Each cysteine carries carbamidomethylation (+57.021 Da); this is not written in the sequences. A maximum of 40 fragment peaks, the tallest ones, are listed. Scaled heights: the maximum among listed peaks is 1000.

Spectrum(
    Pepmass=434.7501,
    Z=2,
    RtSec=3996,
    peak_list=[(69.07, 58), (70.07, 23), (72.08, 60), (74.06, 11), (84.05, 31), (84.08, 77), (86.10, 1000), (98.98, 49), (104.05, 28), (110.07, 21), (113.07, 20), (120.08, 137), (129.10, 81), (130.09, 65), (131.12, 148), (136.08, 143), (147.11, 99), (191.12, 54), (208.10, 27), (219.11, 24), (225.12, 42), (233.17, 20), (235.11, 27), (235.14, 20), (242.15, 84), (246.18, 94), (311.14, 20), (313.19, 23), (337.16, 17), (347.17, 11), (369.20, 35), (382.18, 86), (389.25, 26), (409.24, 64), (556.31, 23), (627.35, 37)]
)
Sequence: IQAFYVK
How sure: 99%
PTMs: none
Chemical formula: C43H65N9O10
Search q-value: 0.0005
Observed mass: 867.486 Da
Order not shown by the fragments: I1-Q2
Explained peaks:
147.11: y1
246.18: y2
409.24: y3
556.31: y4
627.35: y5
242.15: b2
313.19: b3
129.10: y1-H2O
130.09: y1-NH3
225.12: b2-NH3
191.12: internal-AF-CO
219.11: internal-AF
311.14: internal-FY
347.17: internal-QAF
382.18: internal-AFY
72.08: immonium V
84.05: immonium Q-NH3
84.08: immonium K-NH3
86.10: immonium L/I
120.08: immonium F
136.08: immonium Y

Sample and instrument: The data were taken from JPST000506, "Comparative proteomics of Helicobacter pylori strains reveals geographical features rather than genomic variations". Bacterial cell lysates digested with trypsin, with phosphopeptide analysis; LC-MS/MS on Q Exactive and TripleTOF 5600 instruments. Proteolysis: trypsin.